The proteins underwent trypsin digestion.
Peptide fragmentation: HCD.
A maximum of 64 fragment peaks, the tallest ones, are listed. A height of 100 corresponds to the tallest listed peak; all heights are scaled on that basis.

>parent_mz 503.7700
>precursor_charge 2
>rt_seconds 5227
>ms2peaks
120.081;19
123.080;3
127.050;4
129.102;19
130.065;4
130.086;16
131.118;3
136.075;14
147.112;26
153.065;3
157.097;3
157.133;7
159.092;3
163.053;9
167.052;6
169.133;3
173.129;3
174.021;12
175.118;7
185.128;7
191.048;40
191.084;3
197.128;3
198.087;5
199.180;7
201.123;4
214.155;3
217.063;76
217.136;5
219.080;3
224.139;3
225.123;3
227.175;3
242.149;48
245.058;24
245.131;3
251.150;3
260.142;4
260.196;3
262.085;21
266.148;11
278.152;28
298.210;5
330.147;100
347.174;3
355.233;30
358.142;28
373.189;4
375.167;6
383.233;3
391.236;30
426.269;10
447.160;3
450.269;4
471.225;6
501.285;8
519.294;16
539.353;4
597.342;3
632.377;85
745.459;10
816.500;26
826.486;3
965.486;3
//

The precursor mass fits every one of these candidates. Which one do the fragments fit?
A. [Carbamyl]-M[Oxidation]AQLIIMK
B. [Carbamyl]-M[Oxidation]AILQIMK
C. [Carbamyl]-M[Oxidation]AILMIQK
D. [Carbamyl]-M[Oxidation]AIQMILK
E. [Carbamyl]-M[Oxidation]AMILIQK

Candidate B. Count the b and y ions that match: 7 for A, 10 for B, 8 for C, 8 for D and 5 for E.

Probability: 90%
Annotation:
| m/z | ion |
|---|---|
| 632.38 | y_5 |
| 191.05 | b_1 |
| 355.23 | int ILQ |
| 391.24 | y_3 |
| 278.15 | y_2 |
| 147.11 | y_1 |
| 816.50 | y_7 |
| 262.09 | b_2 |
| 129.10 | y_1-H2O |
| 519.29 | y_4 |
| 130.09 | y_1-NH3 |
| 745.46 | y_6 |
| 426.27 | int AILQ |
| 163.05 | a_1 |
| 501.29 | y_4-H2O |
| 375.17 | b_3 |
| 198.09 | b_2-CH4SO |
| 298.21 | int AIL |
| 260.14 | y_2-H2O |
| 373.19 | int QIM |
| 347.17 | a_3 |